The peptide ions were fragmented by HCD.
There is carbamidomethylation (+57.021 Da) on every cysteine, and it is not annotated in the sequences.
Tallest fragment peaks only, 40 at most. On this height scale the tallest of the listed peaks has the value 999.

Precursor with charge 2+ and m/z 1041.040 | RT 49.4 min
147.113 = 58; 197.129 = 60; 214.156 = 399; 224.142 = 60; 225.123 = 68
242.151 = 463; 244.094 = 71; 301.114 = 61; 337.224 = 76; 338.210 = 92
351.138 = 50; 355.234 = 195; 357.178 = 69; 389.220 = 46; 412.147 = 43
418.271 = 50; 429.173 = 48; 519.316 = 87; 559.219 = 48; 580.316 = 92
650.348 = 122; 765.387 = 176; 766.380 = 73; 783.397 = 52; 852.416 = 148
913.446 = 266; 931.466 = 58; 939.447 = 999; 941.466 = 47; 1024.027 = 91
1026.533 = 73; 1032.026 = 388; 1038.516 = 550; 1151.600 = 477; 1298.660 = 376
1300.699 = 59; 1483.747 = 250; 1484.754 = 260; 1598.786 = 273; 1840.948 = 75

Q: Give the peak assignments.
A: 147.113 is y1, 418.271 is y4, 519.316 is y5, 765.387 is y7, 852.416 is y8, 939.447 is y9, 1038.516 is y10, 1151.600 is y11, 1298.660 is y12, 1483.747 is y14, 1598.786 is y15, 242.151 is b2, 355.234 is b3, 783.397 is b7, 224.142 is b2-H2O, 225.123 is b2-NH3, 337.224 is b3-H2O, 338.210 is b3-NH3, 580.316 is b5-H2O, 766.380 is b7-NH3, 913.446 is b8-NH3, 1026.533 is b9-NH3, 214.156 is a2, 1032.026 is precursor-H2O(2+), 244.094 is int QD, 301.114 is int QDG, 357.178 is int LQD, 389.220 is int QFL, 429.173 is int QDGQ, 1484.754 is y14 13C

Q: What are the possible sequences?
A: QILQDGQFLVSSDMTGTIK (prob. 99%)

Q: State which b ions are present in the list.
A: b2, b3 and b7.

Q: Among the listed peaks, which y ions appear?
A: y1, y4, y5, y7, y8, y9, y10, y11, y12, y14 and y15.